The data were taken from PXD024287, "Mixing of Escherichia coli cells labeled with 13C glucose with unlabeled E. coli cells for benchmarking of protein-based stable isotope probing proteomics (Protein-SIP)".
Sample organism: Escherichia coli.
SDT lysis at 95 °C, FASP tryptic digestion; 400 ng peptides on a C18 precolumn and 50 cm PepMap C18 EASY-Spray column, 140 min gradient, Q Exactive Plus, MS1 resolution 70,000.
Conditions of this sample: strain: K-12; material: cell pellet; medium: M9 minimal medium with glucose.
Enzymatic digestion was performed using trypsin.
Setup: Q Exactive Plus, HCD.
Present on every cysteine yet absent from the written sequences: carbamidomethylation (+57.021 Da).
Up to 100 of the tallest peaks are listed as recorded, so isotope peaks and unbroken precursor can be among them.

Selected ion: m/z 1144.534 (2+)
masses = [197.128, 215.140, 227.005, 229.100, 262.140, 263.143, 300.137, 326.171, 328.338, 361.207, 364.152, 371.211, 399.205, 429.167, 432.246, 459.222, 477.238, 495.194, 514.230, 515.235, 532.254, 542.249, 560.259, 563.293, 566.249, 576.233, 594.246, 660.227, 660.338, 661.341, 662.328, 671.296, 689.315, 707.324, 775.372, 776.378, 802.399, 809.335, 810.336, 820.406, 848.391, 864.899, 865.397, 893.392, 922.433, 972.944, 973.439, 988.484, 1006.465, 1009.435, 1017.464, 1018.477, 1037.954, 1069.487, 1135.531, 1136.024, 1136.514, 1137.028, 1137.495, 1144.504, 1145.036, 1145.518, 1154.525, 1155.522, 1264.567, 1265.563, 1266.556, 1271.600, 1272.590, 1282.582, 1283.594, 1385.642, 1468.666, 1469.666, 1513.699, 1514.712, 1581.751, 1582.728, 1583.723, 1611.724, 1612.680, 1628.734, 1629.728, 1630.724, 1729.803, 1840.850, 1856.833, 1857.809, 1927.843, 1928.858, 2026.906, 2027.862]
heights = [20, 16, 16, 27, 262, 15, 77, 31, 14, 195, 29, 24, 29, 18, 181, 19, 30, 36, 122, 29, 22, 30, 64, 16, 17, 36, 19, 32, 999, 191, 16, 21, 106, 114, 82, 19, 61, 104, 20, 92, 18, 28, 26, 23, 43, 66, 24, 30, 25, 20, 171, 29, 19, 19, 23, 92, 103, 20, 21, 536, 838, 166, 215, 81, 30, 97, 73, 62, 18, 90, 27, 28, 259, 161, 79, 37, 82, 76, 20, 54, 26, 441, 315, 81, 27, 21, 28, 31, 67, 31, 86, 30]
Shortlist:
1. ITESEFLWQHNQDPMAVDK: secure
Elemental formula: C101H150N26O33S
Share of listed intensity explained: 70%
Bond coverage: 15 of 18
Organism: Escherichia coli
Matched peaks: 197.128 is b2-H2O | 215.140 is b2 | 229.100 is int. PM | 262.140 is y2 | 263.143 is y2 M+1 | 300.137 is int. PMA | 326.171 is b3-H2O | 361.207 is y3 | 364.152 is int. SEF | 399.205 is int. PMAV | 432.246 is y4 | 477.238 is int. SEFL | 495.194 is int. HNQD | 514.230 is int. PMAVD | 515.235 is int. PMAVD M+1 | 542.249 is b5-H2O | 560.259 is b5 | 563.293 is y5 | 566.249 is int. WQHN | 660.338 is y6 | 661.341 is y6 M+1 | 689.315 is b6-H2O | 707.324 is b6 | 775.372 is y7 | 776.378 is y7 M+1 | 802.399 is b7-H2O | 820.406 is b7 | 864.899 is y14(2+) | 865.397 is y14(2+) M+1 | 972.944 is y16(2+) | 973.439 is y16(2+) M+1 | 988.484 is b8-H2O | 1017.464 is y9 | 1135.531 is precursor-H2O(2+) | 1136.024 is precursor-NH3(2+) | 1137.495 is y10-NH3 | 1154.525 is y10 | 1155.522 is y10 M+1 | 1264.567 is y11-H2O | 1265.563 is y11-NH3 | 1266.556 is y11-NH3 M+1 | 1271.600 is b10 | 1282.582 is y11 | 1283.594 is y11 M+1 | 1385.642 is b11 | 1468.666 is y12 | 1469.666 is y12 M+1 | 1513.699 is b12 | 1514.712 is b12 M+1 | 1581.751 is y13 | 1611.724 is b13-NH3 | 1628.734 is b13 | 1629.728 is b13 M+1 | 1630.724 is b13 M+2 | 1840.850 is y15-NH3 | 1856.833 is b15 | 1927.843 is b16 | 1928.858 is b16 M+1 | 2026.906 is b17